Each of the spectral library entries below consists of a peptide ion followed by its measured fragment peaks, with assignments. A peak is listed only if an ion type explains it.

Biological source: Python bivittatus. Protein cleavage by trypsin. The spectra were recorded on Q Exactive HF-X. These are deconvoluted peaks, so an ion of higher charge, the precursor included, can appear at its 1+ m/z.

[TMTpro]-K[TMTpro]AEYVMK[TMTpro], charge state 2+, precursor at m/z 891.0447
305.214 | 37 = whole tag
451.320 | 72 = y1
582.361 | 53 = y2
681.428 | 29 = y3
709.521 | 13 = a1
737.516 | 83 = b1
808.553 | 34 = b2
844.492 | 43 = y4
937.596 | 66 = b3
973.533 | 21 = y5
1044.567 | 50 = y6
1072.667 | 17 = a4
1100.660 | 83 = b4
1171.731 | 14 = a5
1199.728 | 108 = b5
1330.767 | 73 = b6
1781.079 | 999 = precursor
Probability: 99%

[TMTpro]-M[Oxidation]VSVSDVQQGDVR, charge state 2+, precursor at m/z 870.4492
175.119 | 170 = y1
274.187 | 999 = y2
305.214 | 66 = whole tag
452.250 | 102 = b1
487.320 | 74 = b2-CH4SO
574.352 | 60 = b3-CH4SO
673.418 | 89 = b4-CH4SO
801.421 | 431 = y7
875.479 | 179 = b6-CH4SO
916.449 | 46 = y8
939.478 | 97 = b6
974.548 | 67 = b7-CH4SO
1003.480 | 95 = y9
1189.580 | 162 = y11
1288.649 | 154 = y12
1402.713 | 175 = b11-CH4SO
1466.711 | 56 = b11
1739.892 | 691 = precursor
Probability: 99%